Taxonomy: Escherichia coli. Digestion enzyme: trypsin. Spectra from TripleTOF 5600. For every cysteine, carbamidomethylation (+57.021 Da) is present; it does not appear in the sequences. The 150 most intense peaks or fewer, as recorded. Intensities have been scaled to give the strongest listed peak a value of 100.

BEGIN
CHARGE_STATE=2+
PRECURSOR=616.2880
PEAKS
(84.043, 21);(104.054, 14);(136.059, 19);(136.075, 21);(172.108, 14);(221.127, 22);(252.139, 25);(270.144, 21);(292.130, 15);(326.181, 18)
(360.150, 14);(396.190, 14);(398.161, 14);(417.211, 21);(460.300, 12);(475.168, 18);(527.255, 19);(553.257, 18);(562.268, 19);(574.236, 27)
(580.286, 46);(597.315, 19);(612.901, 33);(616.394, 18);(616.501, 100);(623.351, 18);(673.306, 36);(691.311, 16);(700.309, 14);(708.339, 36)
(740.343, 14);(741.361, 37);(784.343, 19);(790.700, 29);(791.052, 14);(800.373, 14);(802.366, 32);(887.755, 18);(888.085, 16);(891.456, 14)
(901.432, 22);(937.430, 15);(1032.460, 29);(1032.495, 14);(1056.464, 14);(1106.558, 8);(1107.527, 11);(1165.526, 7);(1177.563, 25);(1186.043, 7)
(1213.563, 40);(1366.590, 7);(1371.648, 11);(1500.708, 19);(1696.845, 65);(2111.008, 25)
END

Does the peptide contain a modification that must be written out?
Yes, list phosphorylation on Y8.

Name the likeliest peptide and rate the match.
{"QAMVEVVY(+79.97)GR": 0.99}

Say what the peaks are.
104.054 imm M; 136.075 imm Y; 172.108 a(2); 475.168 y(3); 574.236 y(4); 673.306 y(5); 784.343 y(6)-H2O; 1032.460 y(8)

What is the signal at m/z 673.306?
Assignment for m/z 673.306: y(5), i.e. the last 5 residues (VVYGR), charge 1+.